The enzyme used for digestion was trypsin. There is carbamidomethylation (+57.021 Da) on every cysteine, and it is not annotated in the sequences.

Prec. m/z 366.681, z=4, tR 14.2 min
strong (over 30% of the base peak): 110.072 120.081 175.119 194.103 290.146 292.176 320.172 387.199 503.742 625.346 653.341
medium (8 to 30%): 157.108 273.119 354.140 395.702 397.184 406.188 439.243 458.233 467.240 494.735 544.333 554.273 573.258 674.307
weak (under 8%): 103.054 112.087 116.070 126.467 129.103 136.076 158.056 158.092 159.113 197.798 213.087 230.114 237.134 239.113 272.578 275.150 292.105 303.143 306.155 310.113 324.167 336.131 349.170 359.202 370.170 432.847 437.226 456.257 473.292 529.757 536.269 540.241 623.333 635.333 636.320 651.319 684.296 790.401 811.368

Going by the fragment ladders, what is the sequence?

For the precursor at m/z 366.681 in charge state 4+, the neutral mass is 1462.695 Da.

Beginning at water plus a proton (19.018), read the y ions from the C-terminus:
y1 175.119: +156.101 = R
y2 290.146: +115.027 = D
y3 387.199: +97.053 = P
y4 458.233: +71.034 = A
y5 573.258: +115.025 = D
y6 674.307: +101.049 = T
y7 811.368: +137.061 = H
The whole peptide (MH+) lies 652.33 above the last y ion, matching a gap of unknown composition

b ladder, starting at 1.007 for a proton, read from the N-terminus:
b2 320.172: +319.165 = a gap, perhaps R + Y
b3 467.240: +147.068 = F
b4 554.273: +87.033 = S
b5 653.341: +99.068 = V
b6 790.401: +137.060 = H

Putting the steps together: <319.165>FSVHTDAPDR. This is not a full sequence.

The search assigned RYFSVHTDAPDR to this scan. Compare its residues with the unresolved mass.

Gap 319.165 -> RY (319.164)
Its calculated mass is 1462.695 Da, and the precursor gives 1462.695.

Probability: 99%
Interpreted peaks: 110.07 [Imm-H], 112.09 [Imm-R-NH3], 120.08 [Imm-F], 136.08 [Imm-Y], 157.11 [y1-H2O], 158.09 [y1-NH3], 175.12 [y1], 194.10 [y3++], 213.09 [int. PD], 237.13 [int. VH], 239.11 [int. HT], 273.12 [y2-NH3], 290.15 [y2], 292.18 [a2], 303.14 [b2-NH3], 306.16 [int. SVH-H2O], 320.17 [b2], 324.17 [int. SVH], 336.13 [int. HTD-H2O], 354.14 [int. HTD], 370.17 [y3-NH3], 387.20 [y3], 395.70 [b6++], 397.18 [y7-H2O++], 406.19 [y7++], 437.23 [b7-H2O++], 439.24 [a3], 458.23 [y4], 467.24 [b3], 494.74 [b8-H2O++], 503.74 [b8++], 554.27 [b4], 573.26 [y5], 625.35 [a5], 635.33 [b5-H2O], 653.34 [b5], 674.31 [y6], 790.40 [b6], 811.37 [y7]